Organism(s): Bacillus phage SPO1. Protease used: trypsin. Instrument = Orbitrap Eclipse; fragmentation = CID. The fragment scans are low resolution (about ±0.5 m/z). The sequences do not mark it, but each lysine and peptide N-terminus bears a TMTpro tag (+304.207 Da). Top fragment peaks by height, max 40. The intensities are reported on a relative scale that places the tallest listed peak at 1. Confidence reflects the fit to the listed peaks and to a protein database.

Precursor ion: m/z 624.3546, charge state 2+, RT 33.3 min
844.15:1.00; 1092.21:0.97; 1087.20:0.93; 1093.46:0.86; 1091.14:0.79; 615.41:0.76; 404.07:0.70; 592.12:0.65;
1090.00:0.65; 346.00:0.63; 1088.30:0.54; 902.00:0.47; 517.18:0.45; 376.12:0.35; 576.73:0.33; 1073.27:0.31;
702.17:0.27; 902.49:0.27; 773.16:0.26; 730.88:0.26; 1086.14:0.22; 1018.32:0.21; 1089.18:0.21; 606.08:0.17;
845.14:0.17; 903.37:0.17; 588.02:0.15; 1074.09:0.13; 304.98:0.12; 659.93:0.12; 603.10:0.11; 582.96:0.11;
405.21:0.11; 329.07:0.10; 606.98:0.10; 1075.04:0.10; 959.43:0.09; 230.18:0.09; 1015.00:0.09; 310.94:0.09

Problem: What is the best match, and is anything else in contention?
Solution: VIANAEGNR
Conf.: firm
Other contenders: none

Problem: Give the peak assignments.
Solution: 844.15 [y8], 615.41 [prec-H2O++], 404.07 [b1], 346.00 [y3], 517.18 [b2], 376.12 [a1], 1073.27 [b8], 702.17 [b4], 902.49 [b6], 773.16 [b5], 730.88 [y7], 845.14 [y8 isotope], 903.37 [b6 isotope], 588.02 [b3], 1074.09 [b8 isotope], 659.93 [y6], 405.21 [b1 isotope], 959.43 [b7]

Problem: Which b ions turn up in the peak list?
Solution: b1, b2, b3, b4, b5, b6, b7 and b8.

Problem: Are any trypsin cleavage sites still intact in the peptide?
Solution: None present.

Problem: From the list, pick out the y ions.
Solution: y3, y6, y7 and y8.